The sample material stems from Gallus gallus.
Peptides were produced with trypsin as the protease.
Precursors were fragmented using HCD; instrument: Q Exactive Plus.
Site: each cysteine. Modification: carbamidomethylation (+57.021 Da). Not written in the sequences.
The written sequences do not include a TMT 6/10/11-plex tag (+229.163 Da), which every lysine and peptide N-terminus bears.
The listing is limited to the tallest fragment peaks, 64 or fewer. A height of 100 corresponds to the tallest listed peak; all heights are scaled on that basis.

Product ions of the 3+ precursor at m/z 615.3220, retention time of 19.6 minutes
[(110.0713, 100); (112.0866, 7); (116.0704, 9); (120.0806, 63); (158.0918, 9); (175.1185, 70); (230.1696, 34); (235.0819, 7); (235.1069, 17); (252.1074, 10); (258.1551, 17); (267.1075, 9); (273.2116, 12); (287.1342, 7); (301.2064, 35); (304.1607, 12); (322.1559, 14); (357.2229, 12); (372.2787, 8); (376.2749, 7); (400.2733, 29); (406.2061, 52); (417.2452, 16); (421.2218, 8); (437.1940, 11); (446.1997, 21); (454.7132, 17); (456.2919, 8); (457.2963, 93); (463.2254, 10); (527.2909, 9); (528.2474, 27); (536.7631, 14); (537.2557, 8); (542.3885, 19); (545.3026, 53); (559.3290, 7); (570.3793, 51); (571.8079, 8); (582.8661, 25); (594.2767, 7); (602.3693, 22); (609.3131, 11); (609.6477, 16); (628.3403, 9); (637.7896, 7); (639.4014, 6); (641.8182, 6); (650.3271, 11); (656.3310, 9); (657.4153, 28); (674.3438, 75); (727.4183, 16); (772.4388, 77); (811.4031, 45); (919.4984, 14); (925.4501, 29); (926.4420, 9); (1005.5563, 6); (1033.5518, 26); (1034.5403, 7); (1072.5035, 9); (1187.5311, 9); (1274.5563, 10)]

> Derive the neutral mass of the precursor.
1842.944 Da [(m/z − 1.00728) × 3].

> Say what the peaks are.
imm H = 110.0713, imm R-NH3 = 112.0866, imm F = 120.0806, y1-NH3 = 158.0918, y1 = 175.1185, intact tag = 230.1696, NH internal = 252.1074, HE internal = 267.1075, a1 = 273.2116, y2-NH3 = 287.1342, b1 = 301.2064, y2 = 304.1607, a2 = 372.2787, b2 = 400.2733, y6^2+ = 406.2061, y3 = 417.2452, y7-NH3^2+ = 454.7132, b3 = 457.2963, y7^2+ = 463.2254, y4-H2O = 527.2909, y8-NH3^2+ = 528.2474, y8^2+ = 536.7631, a4 = 542.3885, y4 = 545.3026, b4 = 570.3793, y9^2+ = 594.2767, p-H2O^3+ = 609.3131, p-NH3^3+ = 609.6477, y10^2+ = 637.7896, b5-H2O = 639.4014, b10-NH3^2+ = 641.8182, b10^2+ = 650.3271, y5-H2O = 656.3310, b5 = 657.4153, y5 = 674.3438, b6 = 772.4388, y6 = 811.4031, b7 = 919.4984, y7 = 925.4501, a8 = 1005.5563, b8 = 1033.5518, y8 = 1072.5035, y9 = 1187.5311, y10 = 1274.5563

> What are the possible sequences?
1) AVGISN[Deamidated]FNHEQIER - near certain, 99%

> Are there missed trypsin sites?
It has none.